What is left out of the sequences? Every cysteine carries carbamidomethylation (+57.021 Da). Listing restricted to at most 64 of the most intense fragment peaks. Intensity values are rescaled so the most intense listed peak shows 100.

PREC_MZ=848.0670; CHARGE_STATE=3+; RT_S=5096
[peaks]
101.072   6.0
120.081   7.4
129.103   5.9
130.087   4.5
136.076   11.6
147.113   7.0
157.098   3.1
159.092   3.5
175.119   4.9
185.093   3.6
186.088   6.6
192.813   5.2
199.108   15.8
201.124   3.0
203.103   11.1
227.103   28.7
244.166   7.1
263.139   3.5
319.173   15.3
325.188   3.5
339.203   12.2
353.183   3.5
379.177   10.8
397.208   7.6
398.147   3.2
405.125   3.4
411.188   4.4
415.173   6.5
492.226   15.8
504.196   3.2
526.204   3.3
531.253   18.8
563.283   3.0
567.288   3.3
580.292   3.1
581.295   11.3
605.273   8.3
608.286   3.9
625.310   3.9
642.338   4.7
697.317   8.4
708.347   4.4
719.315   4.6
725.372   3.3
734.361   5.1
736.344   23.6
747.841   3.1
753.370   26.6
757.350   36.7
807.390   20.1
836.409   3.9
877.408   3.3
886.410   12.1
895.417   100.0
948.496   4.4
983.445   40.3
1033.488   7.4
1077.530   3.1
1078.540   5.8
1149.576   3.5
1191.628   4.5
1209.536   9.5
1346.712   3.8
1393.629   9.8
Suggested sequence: WGGNPLQPPTTPSPEPEPEPDGRS
ID confidence: 90%
Lower-ranked matches: none found
Mods: none | Molecular formula: C111H164N30O39 | Error: +0.8 ppm | Cleavages seen: 10 of 23 | Organism: Homo sapiens | Observed mass: 2541.179 Da
Matched peaks: Q immonium 101.072, int PS-CO 157.098, W immonium 159.092, int PS 185.093, int PT 199.108, int TT 203.103, int PE 227.103, y3 319.173, int NPL 325.188, int PLQ 339.203, y7 2+ 379.177, int PPTT 397.208, b4-NH3 398.147, int PSPE 411.188, b4 415.173, y9 2+ 492.226, y5 531.253, int PPTTPS 581.295, y11 2+ 605.273, b6-NH3 608.286, b6 625.310, y13 2+ 697.317, a7 725.372, b7-NH3 736.344, y14 2+ 747.841, b7 753.370, y7 757.350, y17-H2O 2+ 886.410, y17 2+ 895.417, y9 983.445, b11 1149.576, y11 1209.536, y13 1393.629
Further peaks fit a co-eluting peptide: SSDDVIELTPSNFNR (2+), giving y1 175.119, b4 405.125, b5 504.196, y6 734.361, y8 948.496, y9 1077.530

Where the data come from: The sample originates from Homo sapiens. Experimental condition: material: saliva; clinical group: healthy; fraction: 5. Ion dissociation was performed by HCD.